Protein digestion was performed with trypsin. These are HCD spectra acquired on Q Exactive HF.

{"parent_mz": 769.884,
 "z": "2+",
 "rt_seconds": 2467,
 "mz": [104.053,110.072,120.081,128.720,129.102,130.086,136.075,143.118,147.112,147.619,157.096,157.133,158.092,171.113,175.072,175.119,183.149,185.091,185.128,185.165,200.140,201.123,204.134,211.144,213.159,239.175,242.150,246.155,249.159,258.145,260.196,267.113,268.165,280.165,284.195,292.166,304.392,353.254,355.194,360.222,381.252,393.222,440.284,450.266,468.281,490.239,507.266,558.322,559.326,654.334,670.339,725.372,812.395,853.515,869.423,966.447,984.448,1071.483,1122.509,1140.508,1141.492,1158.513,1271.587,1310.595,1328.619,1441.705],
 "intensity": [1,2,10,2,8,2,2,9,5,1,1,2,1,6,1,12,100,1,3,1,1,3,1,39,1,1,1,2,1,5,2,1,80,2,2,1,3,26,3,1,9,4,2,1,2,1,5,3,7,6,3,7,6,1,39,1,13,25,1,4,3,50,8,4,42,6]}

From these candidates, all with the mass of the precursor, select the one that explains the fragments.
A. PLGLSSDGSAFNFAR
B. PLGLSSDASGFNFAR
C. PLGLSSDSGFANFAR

A fits best. The matched b and y ions number 19 for A, 17 for B and 17 for C.

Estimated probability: 0.99
Fragment matches: 183.149 (a2); 268.165 (b3); 1158.513 (y11); 1328.619 (y13); 211.144 (b2); 869.423 (y8); 353.254 (a4); 1071.483 (y10); 984.448 (y9); 175.119 (y1); 120.081 (imm F); 381.252 (b4); 143.118 (LG-CO internal); 1271.587 (y12); 725.372 (y6); 1441.705 (y14); 654.334 (y5); 171.113 (LG internal); 812.395 (y7); 507.266 (y4); 258.145 (GLS internal); 1140.508 (y11-H2O); 393.222 (y3); 670.339 (b7); 1141.492 (y11-NH3); 201.123 (LS internal); 468.281 (b5); 284.195 (LGL internal); 246.155 (y2); 440.284 (a5); 966.447 (y9-H2O); 175.072 (SS internal); 158.092 (y1-NH3); 490.239 (y4-NH3); 450.266 (b5-H2O)